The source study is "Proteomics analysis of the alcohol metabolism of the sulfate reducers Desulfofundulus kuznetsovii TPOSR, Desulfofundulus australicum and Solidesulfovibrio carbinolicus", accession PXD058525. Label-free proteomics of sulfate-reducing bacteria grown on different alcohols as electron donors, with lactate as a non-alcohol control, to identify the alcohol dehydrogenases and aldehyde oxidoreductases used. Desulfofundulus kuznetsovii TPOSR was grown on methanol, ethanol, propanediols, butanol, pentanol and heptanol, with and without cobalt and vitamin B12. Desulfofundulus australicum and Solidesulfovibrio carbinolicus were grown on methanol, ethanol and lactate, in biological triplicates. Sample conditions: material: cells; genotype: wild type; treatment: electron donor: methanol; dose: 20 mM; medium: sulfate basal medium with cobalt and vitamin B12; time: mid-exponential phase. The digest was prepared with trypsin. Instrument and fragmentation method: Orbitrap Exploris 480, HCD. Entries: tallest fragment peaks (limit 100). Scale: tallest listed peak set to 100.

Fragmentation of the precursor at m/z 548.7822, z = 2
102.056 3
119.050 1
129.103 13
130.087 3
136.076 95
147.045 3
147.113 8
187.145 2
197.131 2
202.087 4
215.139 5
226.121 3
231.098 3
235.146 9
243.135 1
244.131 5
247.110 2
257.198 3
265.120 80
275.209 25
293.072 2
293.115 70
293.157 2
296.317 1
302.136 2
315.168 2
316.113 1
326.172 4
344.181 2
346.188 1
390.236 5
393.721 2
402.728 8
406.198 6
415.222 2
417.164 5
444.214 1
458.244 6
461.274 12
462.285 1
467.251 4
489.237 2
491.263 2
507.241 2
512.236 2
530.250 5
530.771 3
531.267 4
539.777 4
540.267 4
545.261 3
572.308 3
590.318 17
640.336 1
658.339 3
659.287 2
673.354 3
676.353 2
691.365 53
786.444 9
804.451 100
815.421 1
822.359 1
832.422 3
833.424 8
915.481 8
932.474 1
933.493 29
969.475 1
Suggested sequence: YELTEADKK (almost certain, 99%)
Modifications: none
Elemental formula: C48H77N11O18
Share of listed intensity explained: 90%
Bond coverage: 8 of 8
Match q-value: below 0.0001
Protein match: sulfate adenylyltransferase (sat, A0A4P6HMC6)
Position in protein: 121-129
Order taken from the database: none
Assigned peaks:
  102.056 Imm-E
  129.103 y1-H2O
  130.087 y1-NH3
  136.076 Imm-Y
  147.113 y1
  187.145 internal LT-CO
  197.131 internal LT-H2O
  215.139 internal LT
  231.098 internal TE
  243.135 internal EL
  244.131 internal DK
  257.198 y2-H2O
  265.120 a2
  275.209 y2
  293.115 b2
  302.136 internal TEA
  315.168 internal ADK
  316.113 internal EAD
  326.172 internal ELT-H2O
  344.181 internal ELT
  346.188 y6^2
  390.236 y3
  393.721 y7-H2O^2
  402.728 y7^2
  406.198 b3
  415.222 internal LTEA
  417.164 internal TEAD
  444.214 internal EADK
  458.244 y8-H2O^2
  461.274 y4
  467.251 y8^2
  489.237 b4-H2O
  539.777 parent-H2O^2
  540.267 parent-NH3^2
  572.308 y5-H2O
  590.318 y5
  673.354 y6-H2O
  691.365 y6
  786.444 y7-H2O
  804.451 y7
  822.359 b7
  915.481 y8-H2O
  933.493 y8